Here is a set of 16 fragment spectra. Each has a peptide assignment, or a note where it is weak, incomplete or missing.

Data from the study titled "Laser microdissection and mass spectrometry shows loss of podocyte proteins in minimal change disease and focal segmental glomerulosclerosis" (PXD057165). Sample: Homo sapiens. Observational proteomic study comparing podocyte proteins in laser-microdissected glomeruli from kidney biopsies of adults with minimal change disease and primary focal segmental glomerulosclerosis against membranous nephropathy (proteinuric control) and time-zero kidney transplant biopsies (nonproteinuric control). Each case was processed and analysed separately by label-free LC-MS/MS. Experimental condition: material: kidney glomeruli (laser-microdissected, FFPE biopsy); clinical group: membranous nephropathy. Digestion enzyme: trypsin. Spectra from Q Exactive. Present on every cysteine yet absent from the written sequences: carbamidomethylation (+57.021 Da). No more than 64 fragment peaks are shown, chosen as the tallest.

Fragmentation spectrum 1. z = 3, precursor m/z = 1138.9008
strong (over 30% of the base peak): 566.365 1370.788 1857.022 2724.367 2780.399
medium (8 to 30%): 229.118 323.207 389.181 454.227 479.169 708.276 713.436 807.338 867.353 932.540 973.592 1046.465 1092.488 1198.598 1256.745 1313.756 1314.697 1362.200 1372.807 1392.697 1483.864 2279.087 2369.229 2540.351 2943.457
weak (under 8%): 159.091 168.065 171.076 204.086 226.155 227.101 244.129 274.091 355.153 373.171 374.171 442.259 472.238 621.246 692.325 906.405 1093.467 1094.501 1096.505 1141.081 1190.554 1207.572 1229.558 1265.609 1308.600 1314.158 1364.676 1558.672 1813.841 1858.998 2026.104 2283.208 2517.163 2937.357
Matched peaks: 566.37 [y5]; 713.44 [y6 +F]; 973.59 [y8 +FL]; 1256.75 [y11 +PSV]; 1313.76 [y12 +G]; 1370.79 [y13 +G]; 1483.86 [y14 +L]; 1857.02 [y17 +PEF]; 2369.23 [y22]; 1362.20 [y25^2 +PPC]; 2780.40 [y26 +G]; 2943.46 [y27 +Y]; 229.12 [b2 +VE]; 472.24 [b4 +SK[+27.9949]]; 692.33 [b6 +YG]; 1046.47 [b9 +PPC]; 1558.67 [b14]; 226.16 [y2-H2O]; 454.23 [b4-H2O]; 227.10 [int. PE]; 244.13 [int. SK[+27.9949]]; 323.21 [int. PPK]; 373.17 [int. ESK[+27.9949]]; 374.17 [int. PEF]
Best candidate: VESK[+27.9949]YGPPCPSCPAPEFLGGPSVFLFPPKPK
Est. probability: 0.35
Lower-ranked matches: VES[+27.9949]KYGPPCPSCPAPEFLGGPSVFLFPPKPK (prob. 0.05)
Too few site-determining ions to place the modification firmly.

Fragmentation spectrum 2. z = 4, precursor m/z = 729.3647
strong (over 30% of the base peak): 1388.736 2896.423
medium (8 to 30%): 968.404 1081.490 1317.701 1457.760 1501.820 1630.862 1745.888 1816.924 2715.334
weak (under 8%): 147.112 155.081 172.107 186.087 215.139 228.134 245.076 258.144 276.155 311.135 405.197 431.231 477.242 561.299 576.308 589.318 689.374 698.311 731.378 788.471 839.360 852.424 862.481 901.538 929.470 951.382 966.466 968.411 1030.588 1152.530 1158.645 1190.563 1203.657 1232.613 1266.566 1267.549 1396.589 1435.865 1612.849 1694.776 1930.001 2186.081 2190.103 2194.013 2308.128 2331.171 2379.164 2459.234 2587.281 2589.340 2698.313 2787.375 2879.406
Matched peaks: 147.11 [y1 +K]; 276.16 [y2 +E]; 405.20 [y3 +E]; 589.32 [y5 +AL]; 1203.66 [y12]; 1317.70 [y13 +N]; 1388.74 [y14 +A]; 1501.82 [y15 +I]; 1630.86 [y16 +E]; 1745.89 [y17 +D]; 1816.92 [y18 +A]; 1930.00 [y19 +L]; 2459.23 [y23]; 2587.28 [y24 +Q]; 2715.33 [y25 +Q]; 929.47 [y26^3 +A]; 258.14 [y2-H2O]; 1612.85 [y16-H2O]; 2698.31 [y25-NH3]; 311.14 [b3-NH3]; 839.36 [b7-NH3]; 968.40 [b8-NH3]; 1081.49 [b9-NH3]; 1152.53 [b10-NH3]; 1266.57 [b11-H2O]; 1267.55 [b11-NH3]; 1396.59 [b12-NH3]; 698.31 [b12-H2O^2]; 2308.13 [b22-H2O]; 2379.16 [b23-H2O]; 1190.56 [b23-NH3^2]; 172.11 [a2]; 186.09 [int. AN]; 245.08 [int. DE]
Best candidate: QAQQERDELADEIANSSGK[+14.0157]GALALEEK
Est. probability: 0.80

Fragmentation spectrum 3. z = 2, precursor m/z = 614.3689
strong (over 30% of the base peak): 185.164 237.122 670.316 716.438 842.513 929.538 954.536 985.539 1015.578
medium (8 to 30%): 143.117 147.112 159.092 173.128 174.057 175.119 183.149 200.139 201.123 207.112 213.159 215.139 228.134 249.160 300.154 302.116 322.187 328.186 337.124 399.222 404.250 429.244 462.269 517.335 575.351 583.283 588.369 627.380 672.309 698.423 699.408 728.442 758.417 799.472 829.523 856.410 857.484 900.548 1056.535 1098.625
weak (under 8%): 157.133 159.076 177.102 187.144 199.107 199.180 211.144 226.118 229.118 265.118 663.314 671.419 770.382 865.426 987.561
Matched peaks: 147.11 [y1 +K]; 404.25 [y3 +K[+27.9949]T]; 517.34 [y4 +I]; 588.37 [y5 +A]; 900.55 [y8 +ALQ]; 1015.58 [y9 +D]; 213.16 [b2 +VL]; 328.19 [b3 +D]; 399.22 [b4 +A]; 698.42 [y6-H2O]; 699.41 [y6-NH3]; 185.16 [a2]; 300.15 [int. LDA]
Best candidate: VLDALQAIK[+27.9949]TK
Est. probability: 0.85

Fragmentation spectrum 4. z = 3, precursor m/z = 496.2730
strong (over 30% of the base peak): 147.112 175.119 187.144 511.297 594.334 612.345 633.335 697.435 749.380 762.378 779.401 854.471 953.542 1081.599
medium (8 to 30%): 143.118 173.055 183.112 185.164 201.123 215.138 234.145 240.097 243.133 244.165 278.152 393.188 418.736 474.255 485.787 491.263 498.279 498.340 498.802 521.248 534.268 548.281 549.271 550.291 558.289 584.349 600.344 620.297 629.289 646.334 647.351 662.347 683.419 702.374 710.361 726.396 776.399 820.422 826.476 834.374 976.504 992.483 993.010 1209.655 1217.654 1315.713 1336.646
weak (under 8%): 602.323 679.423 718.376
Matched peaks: 147.11 [y1 +K]; 278.15 [y2 +M]; 534.27 [y4 +QQ]; 633.34 [y5 +V]; 762.38 [y6 +E]; 976.50 [y8 +TI]; 511.30 [b4]; 612.35 [b5 +T]; 854.47 [b7 +IE]; 953.54 [b8 +V]; 1081.60 [b9 +Q]; 1209.66 [b10 +Q]; 594.33 [b5-H2O]; 418.74 [b7-H2O^2]; 584.35 [a5]; 826.48 [a7]; 187.14 [int. TI-CO]; 215.14 [int. TI]; 243.13 [int. IE]
Best candidate: RK[+14.0157]PDTIEVQQMK
Est. probability: 0.70
Lower-ranked matches: RKPD[+14.0157]TIEVQQMK (prob. 0.10); R[+14.0157]KPDTIEVQQMK (prob. 0.05)
Too few site-determining ions to place the modification firmly.

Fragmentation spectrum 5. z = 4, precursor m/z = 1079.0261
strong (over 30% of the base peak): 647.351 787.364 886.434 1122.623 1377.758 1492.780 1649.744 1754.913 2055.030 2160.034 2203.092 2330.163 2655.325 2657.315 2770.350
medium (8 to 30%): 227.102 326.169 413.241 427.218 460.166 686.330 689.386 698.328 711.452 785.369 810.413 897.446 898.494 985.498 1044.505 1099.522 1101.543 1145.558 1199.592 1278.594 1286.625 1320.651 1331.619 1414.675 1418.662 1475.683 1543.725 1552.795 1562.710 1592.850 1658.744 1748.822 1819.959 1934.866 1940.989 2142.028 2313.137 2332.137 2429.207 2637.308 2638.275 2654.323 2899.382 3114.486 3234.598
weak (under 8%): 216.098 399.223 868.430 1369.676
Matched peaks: 1377.76 [y12]; 689.39 [y12^2]; 1492.78 [y13 +D]; 1754.91 [y15 +YV]; 1940.99 [y16 +W]; 2055.03 [y17 +N]; 1101.54 [y18^2 +F]; 2330.16 [y19 +Q]; 2429.21 [y20 +V]; 810.41 [y20^3]; 2655.33 [y22 +PE]; 2770.35 [y23 +D]; 2899.38 [y24 +E]; 3114.49 [y26 +SQ]; 427.22 [b4]; 787.36 [b7 +TCV]; 886.43 [b8 +V]; 985.50 [b9 +V]; 1199.59 [b11 +DV]; 1286.63 [b12 +S]; 1414.68 [b13 +Q]; 1543.73 [b14 +E]; 1658.74 [b15 +D]; 2313.14 [y19-NH3]; 2637.31 [y22-H2O]; 2638.28 [y22-NH3]; 868.43 [b8-H2O]; 399.22 [a4]; 216.10 [int. SQ]; 227.10 [int. PE]; 326.17 [int. PEV]; 413.24 [int. VVVD]; 460.17 [int. SQED]
Best candidate: TPEVTCVVVDVSQEDPEVQFNWYVDGVEVHNAKTK[+42.0106]PR
Est. probability: 0.25
Lower-ranked matches: TPEVTCVVVDVSQEDPEVQFNWYVDGVEVHNAK[+42.0106]TKPR (prob. 0.15)
Too few site-determining ions to place the modification firmly.

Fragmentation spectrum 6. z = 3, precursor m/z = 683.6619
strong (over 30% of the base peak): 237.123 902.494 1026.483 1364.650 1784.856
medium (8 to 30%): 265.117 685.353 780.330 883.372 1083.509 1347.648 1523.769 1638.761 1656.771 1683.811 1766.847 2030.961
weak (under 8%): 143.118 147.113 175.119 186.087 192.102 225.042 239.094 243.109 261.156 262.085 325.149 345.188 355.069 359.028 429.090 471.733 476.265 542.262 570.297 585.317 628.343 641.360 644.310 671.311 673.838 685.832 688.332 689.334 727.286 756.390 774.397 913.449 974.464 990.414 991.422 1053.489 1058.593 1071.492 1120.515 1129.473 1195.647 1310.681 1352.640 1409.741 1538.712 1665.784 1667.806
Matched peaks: 147.11 [y1 +K]; 1058.59 [y9]; 1195.65 [y10 +H]; 1310.68 [y11 +D]; 1409.74 [y12 +V]; 1523.77 [y13 +N]; 1683.81 [y14 +C]; 1784.86 [y15 +T]; 974.46 [y16^2 +Y]; 265.12 [b2 +TY]; 774.40 [y7-NH3]; 1665.78 [y14-H2O]; 1766.85 [y15-H2O]; 237.12 [a2]; 262.09 [int. TC]; 143.12 [immonium K(ac)]
Best candidate: TYTCNVDHK[+42.0106]PSNTKVDK
Est. probability: 0.45
Lower-ranked matches: TYTCNVDHKPSNTK[+42.0106]VDK (prob. 0.35)
Too few site-determining ions to place the modification firmly.

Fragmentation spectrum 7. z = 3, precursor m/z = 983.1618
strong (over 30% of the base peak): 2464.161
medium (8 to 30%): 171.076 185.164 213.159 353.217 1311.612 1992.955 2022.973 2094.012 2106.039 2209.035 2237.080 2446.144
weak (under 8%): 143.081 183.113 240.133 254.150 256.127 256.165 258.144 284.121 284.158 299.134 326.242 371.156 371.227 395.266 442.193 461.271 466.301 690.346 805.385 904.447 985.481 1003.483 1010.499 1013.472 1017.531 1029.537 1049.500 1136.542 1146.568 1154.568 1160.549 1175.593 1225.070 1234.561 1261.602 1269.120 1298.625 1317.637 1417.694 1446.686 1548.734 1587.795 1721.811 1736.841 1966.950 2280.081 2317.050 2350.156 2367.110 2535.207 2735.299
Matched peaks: 461.27 [y4]; 1010.50 [y8]; 1261.60 [y10 +NH]; 1417.69 [y12 +GV]; 1548.73 [y13 +M]; 2022.97 [y17]; 2094.01 [y18 +A]; 2209.04 [y19 +D]; 2280.08 [y20 +A]; 2367.11 [y21 +S]; 2464.16 [y22 +P]; 2535.21 [y23 +A]; 1311.61 [y24^2 +S]; 2735.30 [y25 +I]; 213.16 [b2 +VI]; 326.24 [b3 +I]; 1587.80 [b16]; 1003.48 [y17-NH3^2]; 2446.14 [y22-H2O]; 395.27 [b4-H2O]; 466.30 [b5-H2O]; 185.16 [a2]; 256.13 [int. SAP]; 284.12 [int. DAP]; 371.16 [int. PSAD]; 442.19 [int. PSADA]
Best candidate: VIISAPSADAPMFVMGVNHEK[+14.0157]YDNSLK
Est. probability: 0.65
Lower-ranked matches: VIISAPSADAPMFVMGVNHE[+14.0157]KYDNSLK (prob. 0.15); VIISAPSADAPMFVMGVNHEKYD[+14.0157]NSLK (prob. 0.10)
Too few site-determining ions to place the modification firmly.

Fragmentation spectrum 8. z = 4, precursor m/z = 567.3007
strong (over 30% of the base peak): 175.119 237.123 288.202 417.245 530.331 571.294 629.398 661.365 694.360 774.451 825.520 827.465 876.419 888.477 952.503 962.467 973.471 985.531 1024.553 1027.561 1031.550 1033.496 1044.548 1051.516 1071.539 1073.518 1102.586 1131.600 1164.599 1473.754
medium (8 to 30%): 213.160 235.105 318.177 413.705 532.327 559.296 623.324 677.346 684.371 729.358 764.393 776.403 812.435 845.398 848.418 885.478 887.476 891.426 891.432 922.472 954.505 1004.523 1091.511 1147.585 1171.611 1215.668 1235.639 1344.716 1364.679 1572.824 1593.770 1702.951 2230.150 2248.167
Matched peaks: 175.12 [y1 +R]; 661.37 [y5]; 774.45 [y6 +L]; 1031.55 [y8 +EQ]; 1102.59 [y9 +A]; 1215.67 [y10 +L]; 1344.72 [y11 +E]; 1473.75 [y12 +E]; 1572.82 [y13 +V]; 623.32 [b5]; 694.36 [b6 +A]; 922.47 [b8 +VE]; 1051.52 [b9 +E]; 1164.60 [b10 +L]; 1235.64 [b11 +A]; 1364.68 [b12 +E]; 885.48 [y7-NH3]; 776.40 [b7-NH3]; 1033.50 [b9-H2O]; 1147.59 [b10-NH3]
Best candidate: QK[+14.0157]HSQAVEELAEQLEQTKR
Est. probability: 0.80

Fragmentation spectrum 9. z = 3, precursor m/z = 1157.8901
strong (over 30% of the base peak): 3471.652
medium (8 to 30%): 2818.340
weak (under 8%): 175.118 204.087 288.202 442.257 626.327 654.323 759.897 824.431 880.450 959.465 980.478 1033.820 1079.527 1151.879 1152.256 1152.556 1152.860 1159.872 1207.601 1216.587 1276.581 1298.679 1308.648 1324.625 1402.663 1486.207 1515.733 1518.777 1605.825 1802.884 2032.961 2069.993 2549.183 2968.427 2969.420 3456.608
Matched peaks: 175.12 [y1 +R]; 288.20 [y2 +L]; 1079.53 [y8]; 1216.59 [y9 +H]; 1402.66 [y10 +W]; 1515.73 [y11 +I]; 959.47 [y14^2 +MEK[+14.0157]]; 2032.96 [y15 +D]; 2549.18 [y19]; 1324.63 [y20^2 +V]; 2818.34 [y22 +GI]; 654.32 [b5]; 824.43 [b7 +GI]; 2069.99 [b17]; 626.33 [a5]; 1151.88 [precursor-H2O^3]; 3471.65 [precursor]
Best candidate: YPIE[+14.0157]HGIVTNWDDMEK[+14.0157]IWHHTFYNELR
Est. probability: 0.30
Lower-ranked matches: YPIE[+14.0157]HGIVTNWDDME[+14.0157]KIWHHTFYNELR (prob. 0.05)
Too few site-determining ions to place the modification firmly.

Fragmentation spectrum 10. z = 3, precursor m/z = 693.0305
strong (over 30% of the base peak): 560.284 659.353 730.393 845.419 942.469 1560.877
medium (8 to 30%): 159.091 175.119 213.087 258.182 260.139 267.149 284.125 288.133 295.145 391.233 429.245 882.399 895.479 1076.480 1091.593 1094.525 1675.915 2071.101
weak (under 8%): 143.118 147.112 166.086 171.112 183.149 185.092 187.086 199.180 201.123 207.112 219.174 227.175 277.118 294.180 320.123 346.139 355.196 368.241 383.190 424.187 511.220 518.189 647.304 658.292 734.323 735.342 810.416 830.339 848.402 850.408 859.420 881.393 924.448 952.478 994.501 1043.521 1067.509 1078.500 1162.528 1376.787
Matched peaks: 147.11 [y1 +K]; 294.18 [y2 +F]; 391.23 [y3 +P]; 1376.79 [y11]; 1560.88 [y13 +PS]; 1675.92 [y14 +D]; 895.48 [y15^2 +N]; 288.13 [b2 +TW]; 260.14 [a2]; 159.09 [immonium W]
Best candidate: TWNDPSVQQDIK[+14.0157]FLPFK
Est. probability: 0.30
Lower-ranked matches: TWNDPSVQQD[+14.0157]IKFLPFK (prob. 0.05)
Too few site-determining ions to place the modification firmly.

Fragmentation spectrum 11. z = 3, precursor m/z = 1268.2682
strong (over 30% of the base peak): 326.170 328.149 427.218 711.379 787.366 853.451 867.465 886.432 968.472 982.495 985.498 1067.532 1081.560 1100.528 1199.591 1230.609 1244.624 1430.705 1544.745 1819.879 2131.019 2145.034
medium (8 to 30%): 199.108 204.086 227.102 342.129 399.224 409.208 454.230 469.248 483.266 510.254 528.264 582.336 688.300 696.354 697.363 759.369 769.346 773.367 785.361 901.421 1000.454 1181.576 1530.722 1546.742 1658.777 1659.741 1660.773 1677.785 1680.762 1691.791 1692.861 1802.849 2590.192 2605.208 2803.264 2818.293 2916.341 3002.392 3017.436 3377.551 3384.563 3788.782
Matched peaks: no ion series assigned
Best candidate: unidentified

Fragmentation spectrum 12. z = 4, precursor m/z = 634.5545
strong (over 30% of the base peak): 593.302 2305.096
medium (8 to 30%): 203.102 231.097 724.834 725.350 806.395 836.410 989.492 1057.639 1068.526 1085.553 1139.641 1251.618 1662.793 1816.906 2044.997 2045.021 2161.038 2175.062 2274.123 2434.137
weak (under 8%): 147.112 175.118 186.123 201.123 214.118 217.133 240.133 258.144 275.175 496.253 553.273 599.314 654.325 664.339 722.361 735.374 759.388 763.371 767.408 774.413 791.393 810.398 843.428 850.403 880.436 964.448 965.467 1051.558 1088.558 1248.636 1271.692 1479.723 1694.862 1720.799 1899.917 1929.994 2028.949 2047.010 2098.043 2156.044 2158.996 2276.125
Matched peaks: no ion series assigned
Best candidate: no peptide assigned

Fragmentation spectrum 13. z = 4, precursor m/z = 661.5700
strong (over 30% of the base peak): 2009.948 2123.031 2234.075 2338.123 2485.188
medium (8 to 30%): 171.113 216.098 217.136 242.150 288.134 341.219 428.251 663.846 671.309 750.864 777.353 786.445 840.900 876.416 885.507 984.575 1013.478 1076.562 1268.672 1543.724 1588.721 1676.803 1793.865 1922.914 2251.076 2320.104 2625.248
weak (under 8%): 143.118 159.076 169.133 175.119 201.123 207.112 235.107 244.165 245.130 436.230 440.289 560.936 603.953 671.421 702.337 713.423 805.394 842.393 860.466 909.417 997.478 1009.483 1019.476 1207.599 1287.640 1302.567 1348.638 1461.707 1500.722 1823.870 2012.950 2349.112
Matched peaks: 175.12 [y1 +R]; 436.23 [y3 +NF]; 777.35 [y6 +DPE]; 876.42 [y7 +V]; 1013.48 [y8 +H]; 1268.67 [y10 +K[+14.0157]L]; 1543.72 [y12 +CD]; 840.90 [y13^2 +H]; 560.94 [y13^3]; 1793.87 [y14 +L]; 1922.91 [y15 +E]; 2009.95 [y16 +S]; 2123.03 [y17 +L]; 2251.08 [y18 +Q]; 2338.12 [y19 +S]; 2485.19 [y20 +F]; 159.08 [b2 +GT]; 2234.08 [y18-NH3]; 2320.10 [y19-H2O]; 288.13 [b3-H2O]; 201.12 [int. LS]; 207.11 [int. FS-CO]; 216.10 [int. SQ]; 235.11 [int. FS]; 242.15 [int. QL]
Best candidate: GTFSQLSELHCDK[+14.0157]LHVDPENFR
Est. probability: 0.85

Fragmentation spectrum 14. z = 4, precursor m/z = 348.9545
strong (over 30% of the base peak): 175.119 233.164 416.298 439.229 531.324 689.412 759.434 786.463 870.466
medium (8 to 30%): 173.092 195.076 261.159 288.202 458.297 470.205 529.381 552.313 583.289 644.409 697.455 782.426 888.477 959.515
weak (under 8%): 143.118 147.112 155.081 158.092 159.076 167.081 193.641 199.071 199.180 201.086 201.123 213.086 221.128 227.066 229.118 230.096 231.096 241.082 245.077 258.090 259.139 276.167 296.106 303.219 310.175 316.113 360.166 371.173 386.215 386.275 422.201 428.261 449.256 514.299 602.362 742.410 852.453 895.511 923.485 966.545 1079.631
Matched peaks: 175.12 [y1 +R]; 782.43 [y6]; 895.51 [y7 +I]; 966.55 [y8 +A]; 1079.63 [y9 +L]; 201.09 [b2 +EA]; 158.09 [y1-NH3]; 173.09 [a2]
Best candidate: EAILAIHK[+14.0157]EAQR
Est. probability: 0.45
Lower-ranked matches: EAILAIHKE[+14.0157]AQR (prob. 0.25)
Too few site-determining ions to place the modification firmly.

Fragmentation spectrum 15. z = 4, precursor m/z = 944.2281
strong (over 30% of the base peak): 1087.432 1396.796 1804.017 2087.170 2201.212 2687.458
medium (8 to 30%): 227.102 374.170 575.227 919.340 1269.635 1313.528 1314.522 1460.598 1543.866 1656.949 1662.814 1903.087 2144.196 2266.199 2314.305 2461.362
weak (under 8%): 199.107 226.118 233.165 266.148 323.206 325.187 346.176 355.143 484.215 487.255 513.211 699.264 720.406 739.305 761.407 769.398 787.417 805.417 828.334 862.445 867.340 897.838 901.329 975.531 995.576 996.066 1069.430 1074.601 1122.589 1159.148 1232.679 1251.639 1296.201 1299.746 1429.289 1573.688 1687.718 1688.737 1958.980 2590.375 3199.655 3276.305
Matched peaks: 720.41 [y6]; 1074.60 [y9 +PK[+14.0157]D]; 1299.75 [y11 +PK]; 1396.80 [y12 +P]; 1543.87 [y13 +F]; 1656.95 [y14 +L]; 1804.02 [y15 +F]; 1903.09 [y16 +V]; 2087.17 [y18 +PS]; 2144.20 [y19 +G]; 2201.21 [y20 +G]; 2314.31 [y21 +L]; 2461.36 [y22 +F]; 2687.46 [y24 +PE]; 3199.66 [y29]; 575.23 [b5]; 919.34 [b8 +PSC]; 1087.43 [b10 +PA]; 1313.53 [b12 +PE]; 1460.60 [b13 +F]; 1573.69 [b14 +L]; 1687.72 [b16 +GG]; 901.33 [b8-H2O]; 1069.43 [b10-H2O]; 199.11 [int. PE-CO]; 227.10 [int. PE]; 266.15 [int. PAP]; 323.21 [int. PPK]; 325.19 [int. LGGP]; 355.14 [int. PPC]; 374.17 [int. PEF]; 487.26 [int. PEFL]; 513.21 [int. PSCPA]; 1314.52 [b12 isotope]
Best candidate: YGPPCPSCPAPEFLGGPSVFLFPPKPK[+14.0157]DTLMISR
Est. probability: 0.75
Lower-ranked matches: YGPPCPSCPAPEFLGGPSVFLFPPKPKD[+14.0157]TLMISR (prob. 0.10)
Too few site-determining ions to place the modification firmly.

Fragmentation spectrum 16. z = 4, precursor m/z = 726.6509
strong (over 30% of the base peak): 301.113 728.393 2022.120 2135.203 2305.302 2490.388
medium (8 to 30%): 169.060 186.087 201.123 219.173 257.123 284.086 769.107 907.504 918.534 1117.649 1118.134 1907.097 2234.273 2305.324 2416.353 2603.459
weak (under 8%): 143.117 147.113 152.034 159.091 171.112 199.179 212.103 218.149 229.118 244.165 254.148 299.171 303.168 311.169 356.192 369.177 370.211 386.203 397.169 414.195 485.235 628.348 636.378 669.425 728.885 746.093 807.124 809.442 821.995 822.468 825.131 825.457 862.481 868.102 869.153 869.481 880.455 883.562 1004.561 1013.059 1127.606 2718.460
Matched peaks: 147.11 [y1 +K]; 218.15 [y2 +A]; 669.43 [y6]; 883.56 [y8 +TL]; 918.53 [y17^2]; 1907.10 [y18 +A]; 636.38 [y18^3]; 2022.12 [y19 +D]; 2135.20 [y20 +L]; 2234.27 [y21 +V]; 1117.65 [y21^2]; 2305.30 [y22 +A]; 769.11 [y22^3]; 2490.39 [y24 +GQ]; 2603.46 [y25 +L]; 186.09 [b2 +GQ]; 301.11 [b3 +D]; 414.20 [b4 +L]; 201.12 [y2-NH3]; 2416.35 [y23-NH3]; 169.06 [b2-NH3]; 284.09 [b3-NH3]; 397.17 [b4-NH3]; 386.20 [a4]; 143.12 [int. LG-CO]; 171.11 [int. LG]; 229.12 [int. DL]; 244.17 [int. K[+14.0157]T]; 257.12 [int. GQA]; 299.17 [int. LGQ]; 356.19 [int. GQAV]
Best candidate: GQDLGQAVLDAGHSVSTLEK[+14.0157]TLPQLLAK
Est. probability: 0.30
Lower-ranked matches: GQDLGQAVLDAGHSVSTLE[+14.0157]KTLPQLLAK (prob. 0.05)
Too few site-determining ions to place the modification firmly.